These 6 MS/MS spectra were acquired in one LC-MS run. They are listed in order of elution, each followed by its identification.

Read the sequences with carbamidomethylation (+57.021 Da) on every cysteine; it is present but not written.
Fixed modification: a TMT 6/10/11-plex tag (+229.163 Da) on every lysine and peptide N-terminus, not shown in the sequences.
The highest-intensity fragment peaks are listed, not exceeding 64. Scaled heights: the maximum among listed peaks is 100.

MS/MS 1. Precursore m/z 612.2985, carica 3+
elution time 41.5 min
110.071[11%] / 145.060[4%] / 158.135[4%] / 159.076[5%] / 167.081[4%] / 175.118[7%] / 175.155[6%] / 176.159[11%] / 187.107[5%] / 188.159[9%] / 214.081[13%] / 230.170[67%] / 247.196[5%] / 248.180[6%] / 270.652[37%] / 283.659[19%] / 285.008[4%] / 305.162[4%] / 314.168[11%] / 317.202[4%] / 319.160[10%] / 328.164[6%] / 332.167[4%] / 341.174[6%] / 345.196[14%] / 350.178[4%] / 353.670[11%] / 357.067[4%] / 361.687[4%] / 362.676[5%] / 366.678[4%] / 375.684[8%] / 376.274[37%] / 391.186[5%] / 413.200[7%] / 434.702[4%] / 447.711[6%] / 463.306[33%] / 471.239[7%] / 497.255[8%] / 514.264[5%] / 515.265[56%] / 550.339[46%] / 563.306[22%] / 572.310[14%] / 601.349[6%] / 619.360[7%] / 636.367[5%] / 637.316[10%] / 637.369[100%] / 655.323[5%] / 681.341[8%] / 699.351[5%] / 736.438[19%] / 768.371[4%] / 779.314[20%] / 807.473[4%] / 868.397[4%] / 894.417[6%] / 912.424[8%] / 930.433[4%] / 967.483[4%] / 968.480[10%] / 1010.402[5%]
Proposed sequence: DTS[Phospho]PSSGSAVSSSK (prob. 85%); alternatively DT[Phospho]SPSSGSAVSSSK (prob. 10%)
The site of the modification is ambiguous.
Calculated mass: 1833.8763 Da
Measured neutral mass: 1833.874 Da
Stretches of unproven order: T2-S8
Marked peaks for the first candidate: 145.060 = internal-SG; 159.076 = internal-SA; 187.107 = internal-VS; 230.170 = intact tag; 317.202 = a1; 345.196 = b1; 376.274 = y1; 463.306 = y2; 515.265 = b3-98; 550.339 = y3; 619.360 = y4-18; 637.369 = y4; 699.351 = b5-98; 736.438 = y5; 779.314 = b5-18; 807.473 = y6; 930.433 = b8-98; 1010.402 = b8-18

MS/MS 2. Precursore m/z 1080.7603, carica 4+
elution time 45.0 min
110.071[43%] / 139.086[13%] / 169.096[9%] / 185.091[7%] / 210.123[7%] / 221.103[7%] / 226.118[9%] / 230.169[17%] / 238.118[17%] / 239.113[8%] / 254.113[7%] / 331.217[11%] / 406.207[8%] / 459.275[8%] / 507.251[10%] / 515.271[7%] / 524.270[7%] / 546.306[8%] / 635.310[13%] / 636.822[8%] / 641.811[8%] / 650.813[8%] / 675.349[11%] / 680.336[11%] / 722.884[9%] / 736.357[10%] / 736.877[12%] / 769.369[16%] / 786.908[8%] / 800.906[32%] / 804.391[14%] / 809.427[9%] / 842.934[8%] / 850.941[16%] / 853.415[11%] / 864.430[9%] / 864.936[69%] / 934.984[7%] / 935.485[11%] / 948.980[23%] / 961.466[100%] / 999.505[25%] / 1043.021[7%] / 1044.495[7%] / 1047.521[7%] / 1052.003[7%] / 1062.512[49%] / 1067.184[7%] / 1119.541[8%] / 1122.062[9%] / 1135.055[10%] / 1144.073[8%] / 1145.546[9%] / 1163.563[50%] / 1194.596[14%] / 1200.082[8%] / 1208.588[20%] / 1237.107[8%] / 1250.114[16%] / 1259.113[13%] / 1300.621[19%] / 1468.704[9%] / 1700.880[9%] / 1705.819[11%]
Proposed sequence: TQSEESRPQSLQQPATSTTETPAS[Phospho]PAHTTPQTQSTSGR (prob. 99%)
Calculated mass: 4319.0142 Da
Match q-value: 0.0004
Measured neutral mass: 4319.012 Da
Stretches of unproven order: S6-R7, P8-Q9, P14-A15, P22-S24, P25-A26, P30-Q31, S34-R38
Marked peaks: 110.071 = immonium H; 169.096 = internal-PA; 221.103 = internal-HT-18; 226.118 = internal-PQ; 230.169 = intact tag; 239.113 = internal-HT; 331.217 = b1; 459.275 = b2; 507.251 = y5; 524.270 = b7^2+; 546.306 = b3; 635.310 = y6; 636.822 = b9^2+; 641.811 = y12-18^2+; 650.813 = y12^2+; 675.349 = b4; 680.336 = b10^2+; 736.357 = y7; 736.877 = b11^2+; 769.369 = y15-98^2+; 800.906 = b12^2+; 804.391 = b5; 853.415 = y17-98^2+; 864.936 = b13^2+; 948.980 = b15^2+; 961.466 = y9; 999.505 = b16^2+; 1043.021 = b17^2+; 1044.495 = y10-18; 1047.521 = b7; 1062.512 = y10; 1135.055 = b19-18^2+; 1144.073 = b19^2+; 1145.546 = y11-18; 1163.563 = y11; 1200.082 = b20-17^2+; 1208.588 = b20^2+; 1250.114 = b21-18^2+; 1259.113 = b21^2+; 1300.621 = y12; 1468.704 = y14; 1705.819 = y17-98

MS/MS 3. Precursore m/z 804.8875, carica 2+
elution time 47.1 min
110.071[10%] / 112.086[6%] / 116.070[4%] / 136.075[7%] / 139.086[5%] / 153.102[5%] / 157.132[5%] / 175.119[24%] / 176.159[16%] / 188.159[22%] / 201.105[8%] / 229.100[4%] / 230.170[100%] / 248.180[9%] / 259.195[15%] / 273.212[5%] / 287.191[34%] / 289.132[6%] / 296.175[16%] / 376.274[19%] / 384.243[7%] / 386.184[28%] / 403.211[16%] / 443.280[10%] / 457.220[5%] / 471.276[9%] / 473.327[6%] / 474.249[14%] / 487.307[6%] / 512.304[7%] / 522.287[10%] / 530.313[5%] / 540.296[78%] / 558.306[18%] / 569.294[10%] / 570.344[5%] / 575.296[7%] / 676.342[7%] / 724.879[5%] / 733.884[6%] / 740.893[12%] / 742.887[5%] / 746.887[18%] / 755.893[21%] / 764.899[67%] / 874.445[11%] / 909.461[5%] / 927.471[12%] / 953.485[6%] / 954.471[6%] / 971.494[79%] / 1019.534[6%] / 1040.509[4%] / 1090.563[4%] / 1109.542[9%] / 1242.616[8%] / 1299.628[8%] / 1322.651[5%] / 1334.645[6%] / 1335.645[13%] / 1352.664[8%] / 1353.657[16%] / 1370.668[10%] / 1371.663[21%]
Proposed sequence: GPSS[Phospho]PPTTTAPMR (prob. 99%)
Calculated mass: 1607.7581 Da
Measured neutral mass: 1607.760 Da
Stretches of unproven order: P6-T7, P11-M12
Marked peaks: 112.086 = immonium R-17; 175.119 = y1; 201.105 = internal-PM-28; 229.100 = internal-PM; 230.170 = intact tag; 259.195 = a1; 287.191 = b1; 289.132 = y2-17; 384.243 = b2; 386.184 = y3-17; 403.211 = y3; 443.280 = a3; 457.220 = y4-17; 471.276 = b3; 474.249 = y4; 540.296 = b4-98; 569.294 = internal-PPTTTA; 575.296 = y5; 676.342 = y6; 755.893 = precursor-98^2+; 874.445 = y8; 953.485 = y9-18; 954.471 = y9-17; 971.494 = y9; 1040.509 = y10-98

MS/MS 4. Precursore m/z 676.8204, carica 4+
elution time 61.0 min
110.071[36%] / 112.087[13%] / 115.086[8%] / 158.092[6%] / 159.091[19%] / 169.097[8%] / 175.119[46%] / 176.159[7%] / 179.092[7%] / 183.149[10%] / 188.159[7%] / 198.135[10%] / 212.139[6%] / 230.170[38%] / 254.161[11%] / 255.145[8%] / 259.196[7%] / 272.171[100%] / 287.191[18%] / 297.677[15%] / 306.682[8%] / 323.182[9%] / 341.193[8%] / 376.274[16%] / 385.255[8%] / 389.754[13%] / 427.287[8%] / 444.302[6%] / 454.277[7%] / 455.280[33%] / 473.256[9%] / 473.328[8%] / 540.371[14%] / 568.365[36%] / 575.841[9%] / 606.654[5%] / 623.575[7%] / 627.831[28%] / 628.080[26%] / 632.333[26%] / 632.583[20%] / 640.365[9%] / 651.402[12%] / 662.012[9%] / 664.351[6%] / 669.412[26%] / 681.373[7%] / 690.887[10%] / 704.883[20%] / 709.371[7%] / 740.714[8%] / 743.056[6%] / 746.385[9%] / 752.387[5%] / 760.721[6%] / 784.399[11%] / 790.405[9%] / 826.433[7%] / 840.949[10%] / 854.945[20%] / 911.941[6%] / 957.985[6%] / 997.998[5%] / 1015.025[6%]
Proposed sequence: GPALTPIRDEEWGGHS[Phospho]PRS[Phospho]PR (prob. 99%)
Calculated mass: 2703.2523 Da
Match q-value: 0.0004
Measured neutral mass: 2703.252 Da
Stretches of unproven order: P2-A3, P6-D9, W12-G13, H15-S19
Marked peaks: 110.071 = immonium H; 112.087 = immonium R-17; 158.092 = y1-17; 159.091 = immonium W; 169.097 = internal-PA; 175.119 = y1; 230.170 = intact tag; 254.161 = y2-18; 255.145 = y2-17; 259.196 = a1; 272.171 = y2; 287.191 = b1; 297.677 = y5-98^2+; 341.193 = y3-98; 427.287 = a3; 455.280 = b3; 540.371 = a4; 568.365 = b4; 575.841 = b9^2+; 640.365 = b10^2+; 651.402 = b5-18; 669.412 = b5; 704.883 = b11^2+; 826.433 = b13^2+; 854.945 = b14^2+; 957.985 = b16-98^2+

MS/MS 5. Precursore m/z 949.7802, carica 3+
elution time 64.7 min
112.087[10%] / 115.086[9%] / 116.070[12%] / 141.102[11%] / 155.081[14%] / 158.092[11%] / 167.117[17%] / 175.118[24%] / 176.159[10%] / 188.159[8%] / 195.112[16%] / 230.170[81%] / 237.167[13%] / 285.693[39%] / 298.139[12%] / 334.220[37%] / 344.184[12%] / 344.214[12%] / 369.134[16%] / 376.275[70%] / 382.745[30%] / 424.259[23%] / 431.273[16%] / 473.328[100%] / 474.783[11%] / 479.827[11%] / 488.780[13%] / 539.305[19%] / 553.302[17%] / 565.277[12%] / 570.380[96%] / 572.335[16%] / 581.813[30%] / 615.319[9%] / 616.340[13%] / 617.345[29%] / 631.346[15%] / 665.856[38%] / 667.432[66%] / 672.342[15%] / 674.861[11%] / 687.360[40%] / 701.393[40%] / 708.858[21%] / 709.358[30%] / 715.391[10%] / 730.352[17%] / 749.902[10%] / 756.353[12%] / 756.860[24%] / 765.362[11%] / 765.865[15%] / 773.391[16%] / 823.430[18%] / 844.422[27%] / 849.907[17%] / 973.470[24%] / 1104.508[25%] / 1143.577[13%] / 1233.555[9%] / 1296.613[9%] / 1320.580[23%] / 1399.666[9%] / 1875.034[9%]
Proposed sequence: KMEEEGVS[Phospho]VSEMEATGAQGPSR (prob. 99%)
Calculated mass: 2846.3233 Da
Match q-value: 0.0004
Measured neutral mass: 2846.319 Da
Stretches of unproven order: K1-E3, S8-V9, A17-S21
Marked peaks: 112.087 = immonium R-17; 158.092 = y1-17; 175.118 = y1; 230.170 = intact tag; 424.259 = b3^2+; 488.780 = b4^2+; 553.302 = b5^2+; 581.813 = b6^2+; 615.319 = y6; 631.346 = b7^2+; 665.856 = b8-98^2+; 672.342 = y7; 715.391 = b9-98^2+; 773.391 = y8; 823.430 = b11-98^2+; 844.422 = y9; 973.470 = y10; 1104.508 = y11; 1233.555 = y12; 1320.580 = y13

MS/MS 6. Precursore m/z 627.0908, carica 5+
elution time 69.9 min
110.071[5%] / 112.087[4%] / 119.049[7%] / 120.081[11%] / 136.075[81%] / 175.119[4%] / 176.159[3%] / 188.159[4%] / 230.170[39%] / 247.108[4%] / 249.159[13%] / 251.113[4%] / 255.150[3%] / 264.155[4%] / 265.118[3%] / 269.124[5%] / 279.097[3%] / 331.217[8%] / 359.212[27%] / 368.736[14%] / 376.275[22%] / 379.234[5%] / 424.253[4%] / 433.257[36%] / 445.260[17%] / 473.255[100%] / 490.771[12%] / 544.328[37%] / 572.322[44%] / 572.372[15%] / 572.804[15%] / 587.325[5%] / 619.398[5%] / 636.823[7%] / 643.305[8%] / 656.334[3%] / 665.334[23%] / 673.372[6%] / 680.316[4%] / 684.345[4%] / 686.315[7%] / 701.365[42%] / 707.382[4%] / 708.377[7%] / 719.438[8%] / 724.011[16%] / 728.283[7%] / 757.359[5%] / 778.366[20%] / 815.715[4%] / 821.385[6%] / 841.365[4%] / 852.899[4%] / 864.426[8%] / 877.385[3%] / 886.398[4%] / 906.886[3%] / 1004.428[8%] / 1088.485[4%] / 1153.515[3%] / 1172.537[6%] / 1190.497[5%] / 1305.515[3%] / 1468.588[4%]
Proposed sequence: ENVEYIEREES[Phospho]DGEYDEFGRK (prob. 99%)
Calculated mass: 3130.4174 Da
Measured neutral mass: 3130.418 Da
Stretches of unproven order: I6-D12, E14-Y15, F18-R20
Marked peaks: 112.087 = immonium R-17; 120.081 = immonium F; 136.075 = immonium Y; 230.170 = intact tag; 279.097 = internal-YD; 331.217 = a1; 359.212 = b1; 368.736 = y4^2+; 376.275 = y1; 424.253 = y5-18^2+; 433.257 = y5^2+; 445.260 = a2; 473.255 = b2; 490.771 = y6^2+; 544.328 = a3; 572.322 = b3; 572.372 = y3-17; 636.823 = y8^2+; 656.334 = y9-18^2+; 665.334 = y9^2+; 673.372 = a4; 684.345 = b4-17; 701.365 = b4; 719.438 = y4-17; 757.359 = y11-98^2+; 852.899 = b12-98^2+; 864.426 = b5; 886.398 = y13-98^2+; 1004.428 = y14-18^2+

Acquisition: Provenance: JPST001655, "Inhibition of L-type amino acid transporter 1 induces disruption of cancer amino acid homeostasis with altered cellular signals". Species: Homo sapiens. Tryptic phosphopeptides enriched by Fe(III)-IMAC, TMT 10-plex labeled, mixed, high pH C18 fractionated; nano LC-MS/MS on Q Exactive, MS2-based TMT quantitation. Sample details: material: biliary tract cancer cells; strain: KKU-055; time: 30 min; extract: Fe(III)-IMAC phosphopeptide enrichment. Peptides were produced with trypsin as the protease. The instrument was Q Exactive.